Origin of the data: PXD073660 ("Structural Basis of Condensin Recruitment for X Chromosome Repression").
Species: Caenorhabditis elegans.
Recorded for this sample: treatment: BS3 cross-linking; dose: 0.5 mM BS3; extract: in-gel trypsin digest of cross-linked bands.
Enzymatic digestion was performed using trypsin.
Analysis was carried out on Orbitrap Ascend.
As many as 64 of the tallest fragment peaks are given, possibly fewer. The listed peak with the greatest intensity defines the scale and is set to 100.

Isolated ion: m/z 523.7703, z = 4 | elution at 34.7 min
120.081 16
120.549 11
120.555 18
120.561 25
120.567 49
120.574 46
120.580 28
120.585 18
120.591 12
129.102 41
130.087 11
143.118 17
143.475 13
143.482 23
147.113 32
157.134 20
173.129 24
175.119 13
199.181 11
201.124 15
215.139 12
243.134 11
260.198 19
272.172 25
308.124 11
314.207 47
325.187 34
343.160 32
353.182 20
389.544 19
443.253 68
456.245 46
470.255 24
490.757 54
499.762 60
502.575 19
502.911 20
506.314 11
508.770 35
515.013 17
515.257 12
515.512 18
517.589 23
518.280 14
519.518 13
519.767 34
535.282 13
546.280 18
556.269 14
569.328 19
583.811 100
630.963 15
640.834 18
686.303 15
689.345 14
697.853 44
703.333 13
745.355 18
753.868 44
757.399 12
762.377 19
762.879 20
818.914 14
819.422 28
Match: [Acetyl]-QTAIIENNPSHLEQAEKK
Conf.: 0.85
Molecular formula: C89H146N26O32
Precursor error: -3.6 ppm
Matched intensity: 34%
Taxon: Caenorhabditis elegans
Stretches of unproven order: Q1-A3, S10-E13, Q14-K17
Fragment ions:
* 129.10 = y1-H2O+
* 130.09 = y1-NH3+
* 147.11 = y1+
* 343.16 = b3+
* 389.54 = y10+++
* 456.25 = b4+
* 519.52 = precursor-NH3++++
* 535.28 = y9++
* 546.28 = y14+++
* 569.33 = b5+
* 583.81 = y10++
* 640.83 = y11++
* 689.35 = y12-NH3++
* 697.85 = y12++
* 745.36 = b13++
* 753.87 = y13-NH3++
* 762.38 = y13++
* 762.88 = y13++ 13C
* 818.91 = y14++